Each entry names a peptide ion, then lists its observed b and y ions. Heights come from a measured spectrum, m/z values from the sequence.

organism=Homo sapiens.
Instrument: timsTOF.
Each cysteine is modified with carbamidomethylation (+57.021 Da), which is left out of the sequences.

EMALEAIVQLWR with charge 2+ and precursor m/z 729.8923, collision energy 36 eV
332.1275 98 [b3+]
361.1983 72 [y2+]
445.2115 100 [b4+]
574.2542 90 [b5+]
602.3409 56 [y4+]
645.2913 68 [b6+]
701.4093 91 [y5+]
758.3753 87 [b7+]
814.4934 89 [y6+]
885.5305 58 [y7+]
1014.5731 20 [y8+]
1127.6571 18 [y9+]
1198.6942 98 [y10+]

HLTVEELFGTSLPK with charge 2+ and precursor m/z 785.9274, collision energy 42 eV
244.1656 26 [y2+]
251.1503 45 [b2+]
352.1979 18 [b3+]
357.2496 100 [y3+]
451.2664 22 [b4+]
580.3090 28 [b5+]
602.3508 47 [y6+]
709.3515 42 [b6+]
749.4192 34 [y7+]
822.4356 32 [b7+]
862.5033 19 [y8+]
969.5040 35 [b8+]
991.5459 32 [y9+]
1026.5255 13 [b9+]
1120.5885 21 [y10+]
1214.6052 30 [b11+]
1219.6569 29 [y11+]
1320.7046 24 [y12+]
1327.6892 38 [b12+]

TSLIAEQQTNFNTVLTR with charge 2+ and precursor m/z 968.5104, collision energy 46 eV
389.2507 37 [y3+]
415.2551 36 [b4+]
486.2922 53 [b5+]
589.3668 37 [y5+]
615.3348 46 [b6+]
703.4097 40 [y6+]
964.5211 54 [y8+]
1065.5687 9 [y9+]
1193.6273 78 [y10+]
1321.6859 35 [y11+]
1521.7656 100 [y13+]

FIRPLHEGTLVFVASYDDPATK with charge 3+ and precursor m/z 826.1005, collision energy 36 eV
416.2504 64 [y4+]
531.2773 6 [y5+]
582.8298 79 [b10++]
627.3977 30 [b5+]
632.3641 44 [b11++]
705.8983 89 [b12++]
755.4324 34 [b13++]
790.9510 85 [b14++]
809.3676 100 [y7+]
834.4670 42 [b15++]
967.4367 42 [y9+]
1030.5204 56 [y19++]
1066.5051 29 [y10+]
1165.5944 75 [b21++]
1213.5735 7 [y11+]
1312.6420 18 [y12+]

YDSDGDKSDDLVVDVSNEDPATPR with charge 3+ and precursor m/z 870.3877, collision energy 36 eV
272.1717 24 [y2+]
279.0975 26 [b2+]
366.1296 40 [b3+]
373.2194 12 [y3+]
481.1565 41 [b4+]
541.3093 59 [y5+]
543.2647 32 [y10++]
606.2386 68 [b11++]
650.3124 50 [y12++]
653.2050 27 [b6+]
655.7728 32 [b12++]
656.3362 56 [y6+]
699.8466 60 [y13++]
762.8204 37 [b14++]
785.3788 57 [y7+]
812.3547 33 [b15++]
855.8707 27 [b16++]
868.3319 25 [b8+]
871.4156 100 [y16++]
899.4218 65 [y8+]
912.8922 38 [b17++]
977.4135 39 [b18++]
978.9791 70 [y18++]
986.4537 83 [y9+]
1085.5222 20 [y10+]
1098.3859 36 [b10+]
1118.9718 23 [b21++]
1166.0327 37 [y22++]
1169.4957 29 [b22++]
1200.5491 19 [y11+]
1211.4698 5 [b11+]
1310.5383 34 [b12+]
1409.6067 5 [b13+]

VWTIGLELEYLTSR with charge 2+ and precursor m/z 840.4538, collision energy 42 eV
363.1987 83 [y3+]
387.2027 61 [b3+]
476.2827 69 [y4+]
639.3461 34 [y5+]
670.3923 35 [b6+]
768.3887 30 [y6+]
1010.5153 15 [y8+]
1123.5994 100 [y9+]
1180.6208 54 [y10+]
1293.7048 41 [y11+]
1394.7526 18 [y12+]

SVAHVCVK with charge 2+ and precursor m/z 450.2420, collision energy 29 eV
246.1812 25 [y2+]
395.2037 45 [b4+]
406.2119 80 [y3+]
494.2722 20 [b5+]
505.2803 39 [y4+]
642.3392 44 [y5+]
654.3028 23 [b6+]
713.3763 100 [y6+]
753.3712 8 [b7+]

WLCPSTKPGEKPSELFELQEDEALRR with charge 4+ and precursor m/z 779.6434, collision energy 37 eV
300.1707 86 [b2+]
322.6956 100 [y5++]
460.2013 83 [b3+]
703.3572 80 [y11++]
888.4534 44 [y7+]
916.4629 64 [y15++]
1122.0687 82 [y19++]

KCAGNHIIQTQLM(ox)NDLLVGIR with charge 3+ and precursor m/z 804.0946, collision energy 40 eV
447.7343 98 [b8++]
626.3168 69 [b11++]
668.2933 70 [b6+]
682.8588 58 [b12++]
781.3774 65 [b7+]
813.3979 100 [b14++]
894.4614 62 [b8+]
997.5462 50 [y17++]
1046.5663 45 [y9+]
1123.5677 20 [b10+]
1141.5908 61 [y20++]
1159.6504 62 [y10+]
1251.6262 24 [b11+]
1364.7103 17 [b12+]

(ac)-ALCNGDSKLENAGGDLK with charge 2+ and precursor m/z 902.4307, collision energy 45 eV
375.2238 34 [y3+]
489.2668 100 [y5+]
560.3038 68 [y6+]
674.3468 58 [y7+]
803.3893 48 [y8+]
916.4734 60 [y9+]
1001.4720 42 [b9+]
1044.5684 35 [y10+]

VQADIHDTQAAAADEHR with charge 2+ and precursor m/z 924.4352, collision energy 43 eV
414.1983 31 [b4+]
556.2474 66 [y4+]
664.3413 79 [b6+]
968.4544 100 [y9+]
1321.5880 69 [y12+]

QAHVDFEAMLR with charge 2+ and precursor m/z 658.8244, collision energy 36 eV
337.1619 100 [b3+]
436.2303 75 [b4+]
490.2806 61 [y4+]
551.2573 57 [b5+]
619.3232 24 [y5+]
766.3916 21 [y6+]
881.4186 52 [y7+]
898.4053 40 [b8+]
980.4870 68 [y8+]
1117.5459 35 [y9+]